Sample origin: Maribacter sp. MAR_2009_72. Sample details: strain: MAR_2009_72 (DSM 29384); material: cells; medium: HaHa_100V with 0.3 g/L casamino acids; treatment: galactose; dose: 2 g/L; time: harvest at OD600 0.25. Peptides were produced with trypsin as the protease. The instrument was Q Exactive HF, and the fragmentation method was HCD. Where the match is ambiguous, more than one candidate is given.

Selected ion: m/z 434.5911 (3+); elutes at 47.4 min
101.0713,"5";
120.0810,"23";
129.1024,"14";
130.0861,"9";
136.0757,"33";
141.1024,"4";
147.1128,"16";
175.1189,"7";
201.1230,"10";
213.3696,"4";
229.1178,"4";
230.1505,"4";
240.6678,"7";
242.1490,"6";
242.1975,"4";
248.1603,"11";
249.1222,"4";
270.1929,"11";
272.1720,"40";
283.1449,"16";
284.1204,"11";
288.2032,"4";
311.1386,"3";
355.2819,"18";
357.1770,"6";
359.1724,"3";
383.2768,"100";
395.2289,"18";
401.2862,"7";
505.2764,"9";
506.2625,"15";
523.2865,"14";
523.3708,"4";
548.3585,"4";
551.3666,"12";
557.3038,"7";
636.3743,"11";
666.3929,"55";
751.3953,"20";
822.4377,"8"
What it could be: {"RLLPADIQFTK": "99%"}
Modified residues: none
Formula: C60H100N16O16
Error: +0.9 ppm
Explained intensity: 75%
Bond coverage: 9 of 10
Observed mass: 1300.751 Da
Order taken from the database: R1-L2
Matched peaks: {"147.1128": "y1", "248.1603": "y2", "395.2289": "y3", "523.2865": "y4", "636.3743": "y5", "751.3953": "y6", "822.4377": "y7", "270.1929": "b2", "383.2768": "b3", "240.6678": "b4^2", "551.3666": "b5", "666.3929": "b6", "129.1024": "y1-H2O", "130.0861": "y1-NH3", "230.1505": "y2-H2O", "505.2764": "y4-H2O", "506.2625": "y4-NH3", "242.1975": "a2", "355.2819": "a3", "523.3708": "a5", "201.1230": "int. DI-CO", "229.1178": "int. DI", "242.1490": "int. IQ", "249.1222": "int. FT", "357.1770": "int. DIQ", "101.0713": "Q immonium", "120.0810": "F immonium"}